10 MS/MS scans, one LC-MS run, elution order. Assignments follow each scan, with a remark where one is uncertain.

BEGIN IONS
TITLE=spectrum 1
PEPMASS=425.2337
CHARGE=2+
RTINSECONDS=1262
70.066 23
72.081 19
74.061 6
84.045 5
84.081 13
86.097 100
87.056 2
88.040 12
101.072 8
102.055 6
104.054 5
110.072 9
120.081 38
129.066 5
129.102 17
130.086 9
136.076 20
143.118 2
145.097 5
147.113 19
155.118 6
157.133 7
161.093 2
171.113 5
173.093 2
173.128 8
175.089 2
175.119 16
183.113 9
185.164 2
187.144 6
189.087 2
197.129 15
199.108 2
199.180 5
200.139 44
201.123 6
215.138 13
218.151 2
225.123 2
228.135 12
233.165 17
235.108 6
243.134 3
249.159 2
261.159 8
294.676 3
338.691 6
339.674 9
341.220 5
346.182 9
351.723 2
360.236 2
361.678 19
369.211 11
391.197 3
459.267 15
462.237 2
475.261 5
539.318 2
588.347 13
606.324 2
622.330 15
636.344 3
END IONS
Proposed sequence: NLYIGNR
Estimated probability: 0.40
Next best: none
Ions assigned:
86.097 L/I immonium
87.056 a1
136.076 Y immonium
175.119 y1
200.139 a2
228.135 b2
346.182 y3
391.197 b3
459.267 y4
622.330 y5

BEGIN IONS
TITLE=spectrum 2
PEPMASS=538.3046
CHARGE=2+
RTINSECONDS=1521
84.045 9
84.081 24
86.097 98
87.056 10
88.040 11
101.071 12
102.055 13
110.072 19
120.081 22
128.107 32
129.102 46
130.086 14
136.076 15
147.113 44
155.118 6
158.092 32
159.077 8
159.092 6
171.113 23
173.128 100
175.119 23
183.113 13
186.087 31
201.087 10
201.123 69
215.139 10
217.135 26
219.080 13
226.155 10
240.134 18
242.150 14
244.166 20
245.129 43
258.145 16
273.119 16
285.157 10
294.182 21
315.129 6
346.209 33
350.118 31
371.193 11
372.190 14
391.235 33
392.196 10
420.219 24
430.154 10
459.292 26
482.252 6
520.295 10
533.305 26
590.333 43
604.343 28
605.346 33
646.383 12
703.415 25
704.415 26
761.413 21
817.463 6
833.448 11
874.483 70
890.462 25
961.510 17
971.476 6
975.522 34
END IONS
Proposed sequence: VTGNIMLAQK at M+1
Estimated probability: 0.90
Next best: none
Calculated monoisotopic mass: 1073.5903 Da
Ions assigned:
84.045 Q-17 immonium
84.081 K-17 immonium
86.097 L/I immonium
87.056 N immonium
101.071 Q immonium
129.102 y1-18
130.086 y1-17
147.113 y1
159.077 internal TG
173.128 a2
183.113 b2-18
201.123 b2
240.134 b3-18
258.145 b3
273.119 internal TGN
285.157 internal GNI
346.209 y3
372.190 b4
459.292 y4
590.333 y5
703.415 y6
704.415 y6 iso1
817.463 y7
874.483 y8
975.522 y9

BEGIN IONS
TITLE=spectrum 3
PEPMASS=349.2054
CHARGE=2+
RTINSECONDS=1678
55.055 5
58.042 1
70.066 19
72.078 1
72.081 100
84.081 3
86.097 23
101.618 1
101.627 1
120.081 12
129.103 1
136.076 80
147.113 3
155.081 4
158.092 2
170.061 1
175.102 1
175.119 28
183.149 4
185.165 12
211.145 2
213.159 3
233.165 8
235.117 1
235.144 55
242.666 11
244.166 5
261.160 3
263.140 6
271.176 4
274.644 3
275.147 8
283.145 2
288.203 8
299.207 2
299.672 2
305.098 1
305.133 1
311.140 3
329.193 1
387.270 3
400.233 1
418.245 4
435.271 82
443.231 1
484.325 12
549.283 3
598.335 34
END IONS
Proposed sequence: unidentified

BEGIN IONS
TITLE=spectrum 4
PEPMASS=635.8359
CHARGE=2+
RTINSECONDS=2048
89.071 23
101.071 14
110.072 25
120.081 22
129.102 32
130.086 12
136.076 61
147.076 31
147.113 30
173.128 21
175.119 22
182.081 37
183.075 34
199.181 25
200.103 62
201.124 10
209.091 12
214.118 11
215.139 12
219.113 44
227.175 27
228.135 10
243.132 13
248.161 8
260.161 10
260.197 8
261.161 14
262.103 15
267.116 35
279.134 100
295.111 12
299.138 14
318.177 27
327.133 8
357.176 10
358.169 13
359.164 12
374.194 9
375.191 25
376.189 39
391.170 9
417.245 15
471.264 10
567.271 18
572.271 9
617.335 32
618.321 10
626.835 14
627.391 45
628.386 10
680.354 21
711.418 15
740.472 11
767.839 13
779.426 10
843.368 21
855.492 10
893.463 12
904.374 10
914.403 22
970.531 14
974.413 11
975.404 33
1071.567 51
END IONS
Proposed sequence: not identified
Seems to contain ions of: GHVC[Carbamidomethyl]IIVNVASQC[Carbamidomethyl]GYTK/3 at m/z 635.98, with y1 147.113, y2 248.161, b5 567.271, b6 680.354, b7 779.426, y7 843.368, b8 893.463, y8 914.403

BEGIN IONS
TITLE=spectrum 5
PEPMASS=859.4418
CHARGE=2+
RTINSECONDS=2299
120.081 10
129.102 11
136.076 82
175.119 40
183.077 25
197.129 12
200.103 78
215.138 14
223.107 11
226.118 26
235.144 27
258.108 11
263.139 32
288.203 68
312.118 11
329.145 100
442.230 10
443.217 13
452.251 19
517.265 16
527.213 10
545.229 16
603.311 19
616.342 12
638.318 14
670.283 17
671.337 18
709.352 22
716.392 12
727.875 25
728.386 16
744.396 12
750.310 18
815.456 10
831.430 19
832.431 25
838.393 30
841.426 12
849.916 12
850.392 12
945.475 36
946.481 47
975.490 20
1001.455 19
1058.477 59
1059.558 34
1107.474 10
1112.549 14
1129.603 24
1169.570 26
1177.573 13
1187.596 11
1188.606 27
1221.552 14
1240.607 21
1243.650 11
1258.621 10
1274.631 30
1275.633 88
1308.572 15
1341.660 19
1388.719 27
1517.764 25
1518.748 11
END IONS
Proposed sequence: no peptide assigned

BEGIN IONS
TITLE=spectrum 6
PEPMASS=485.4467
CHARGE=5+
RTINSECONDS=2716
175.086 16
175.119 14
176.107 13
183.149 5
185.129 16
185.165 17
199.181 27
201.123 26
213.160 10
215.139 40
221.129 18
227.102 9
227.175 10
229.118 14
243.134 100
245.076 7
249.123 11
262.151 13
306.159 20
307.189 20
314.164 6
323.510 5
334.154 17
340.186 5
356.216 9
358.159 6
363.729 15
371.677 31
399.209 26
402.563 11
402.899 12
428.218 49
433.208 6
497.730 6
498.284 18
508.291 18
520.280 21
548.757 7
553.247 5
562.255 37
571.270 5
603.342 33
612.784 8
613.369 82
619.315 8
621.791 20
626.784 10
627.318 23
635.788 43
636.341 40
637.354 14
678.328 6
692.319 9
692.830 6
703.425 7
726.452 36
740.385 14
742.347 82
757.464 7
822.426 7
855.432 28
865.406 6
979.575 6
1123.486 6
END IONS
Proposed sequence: none found

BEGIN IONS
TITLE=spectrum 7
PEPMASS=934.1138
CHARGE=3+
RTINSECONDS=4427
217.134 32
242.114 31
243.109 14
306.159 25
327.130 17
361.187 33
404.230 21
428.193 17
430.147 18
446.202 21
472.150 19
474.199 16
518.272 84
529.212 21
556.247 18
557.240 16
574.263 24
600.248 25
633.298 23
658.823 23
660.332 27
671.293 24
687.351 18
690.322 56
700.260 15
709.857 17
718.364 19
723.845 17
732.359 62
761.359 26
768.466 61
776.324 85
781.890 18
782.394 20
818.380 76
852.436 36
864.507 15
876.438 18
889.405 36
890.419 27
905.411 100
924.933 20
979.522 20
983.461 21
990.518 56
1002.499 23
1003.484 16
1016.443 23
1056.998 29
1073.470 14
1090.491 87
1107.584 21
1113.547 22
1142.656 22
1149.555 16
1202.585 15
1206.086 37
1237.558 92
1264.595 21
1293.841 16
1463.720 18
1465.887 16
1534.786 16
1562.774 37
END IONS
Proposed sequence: unassigned

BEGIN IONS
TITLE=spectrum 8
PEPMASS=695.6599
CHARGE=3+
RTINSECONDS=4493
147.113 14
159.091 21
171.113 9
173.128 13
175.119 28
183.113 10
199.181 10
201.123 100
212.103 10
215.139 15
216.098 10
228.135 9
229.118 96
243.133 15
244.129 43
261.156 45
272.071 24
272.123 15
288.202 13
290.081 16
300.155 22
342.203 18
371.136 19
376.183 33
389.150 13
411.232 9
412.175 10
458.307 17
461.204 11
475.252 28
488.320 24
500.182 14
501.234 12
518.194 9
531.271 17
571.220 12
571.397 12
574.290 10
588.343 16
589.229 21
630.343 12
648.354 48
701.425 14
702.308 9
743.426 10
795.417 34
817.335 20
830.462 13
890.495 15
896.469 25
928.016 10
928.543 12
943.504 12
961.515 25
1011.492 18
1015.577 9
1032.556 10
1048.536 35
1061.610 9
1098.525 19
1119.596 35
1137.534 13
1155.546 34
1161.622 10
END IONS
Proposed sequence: none found

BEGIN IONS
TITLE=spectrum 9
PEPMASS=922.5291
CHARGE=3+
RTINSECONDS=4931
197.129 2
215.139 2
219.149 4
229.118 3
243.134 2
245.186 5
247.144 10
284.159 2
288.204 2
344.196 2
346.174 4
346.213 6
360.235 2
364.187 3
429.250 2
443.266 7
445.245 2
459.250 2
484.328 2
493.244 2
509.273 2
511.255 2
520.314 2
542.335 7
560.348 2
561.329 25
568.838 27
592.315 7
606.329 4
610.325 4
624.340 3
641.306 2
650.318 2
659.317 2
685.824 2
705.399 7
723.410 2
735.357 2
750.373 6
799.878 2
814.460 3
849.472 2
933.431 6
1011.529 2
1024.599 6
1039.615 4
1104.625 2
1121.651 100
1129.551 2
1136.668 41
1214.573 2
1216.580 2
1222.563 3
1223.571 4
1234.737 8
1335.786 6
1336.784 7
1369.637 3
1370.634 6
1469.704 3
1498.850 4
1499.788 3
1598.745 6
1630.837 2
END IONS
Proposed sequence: none found
Seems to contain ions of: FGEEADGKVPVSTISIPPLGEILELR/3 at m/z 922.84, with y2 288.204, b9 933.431, y9 1039.615, b11 1129.551, y10 1136.668, b12 1216.580, y12 1336.784, b16 1630.837

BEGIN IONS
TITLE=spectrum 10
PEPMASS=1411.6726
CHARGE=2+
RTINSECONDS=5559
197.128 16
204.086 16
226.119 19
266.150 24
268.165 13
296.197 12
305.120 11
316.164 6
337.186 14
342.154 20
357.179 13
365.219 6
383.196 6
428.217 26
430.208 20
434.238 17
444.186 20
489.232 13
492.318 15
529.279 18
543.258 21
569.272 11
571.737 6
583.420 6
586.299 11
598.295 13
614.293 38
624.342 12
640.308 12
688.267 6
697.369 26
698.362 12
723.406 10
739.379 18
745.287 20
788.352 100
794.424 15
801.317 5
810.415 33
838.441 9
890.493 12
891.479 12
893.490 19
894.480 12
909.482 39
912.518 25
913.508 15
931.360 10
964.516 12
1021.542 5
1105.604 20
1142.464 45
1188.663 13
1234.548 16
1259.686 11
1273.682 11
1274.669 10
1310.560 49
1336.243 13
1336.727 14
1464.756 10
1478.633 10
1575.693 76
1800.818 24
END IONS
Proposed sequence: no confident match

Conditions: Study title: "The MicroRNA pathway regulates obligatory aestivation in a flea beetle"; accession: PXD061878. The sample was obtained from Psylliodes chrysocephalus. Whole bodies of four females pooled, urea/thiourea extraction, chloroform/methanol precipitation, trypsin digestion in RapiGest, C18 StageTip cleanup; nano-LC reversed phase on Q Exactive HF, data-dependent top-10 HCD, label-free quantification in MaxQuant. Sample details: material: whole body, adult females (pool of 4). The peptides come from proteins digested with trypsin. MS2 fragmentation method: HCD.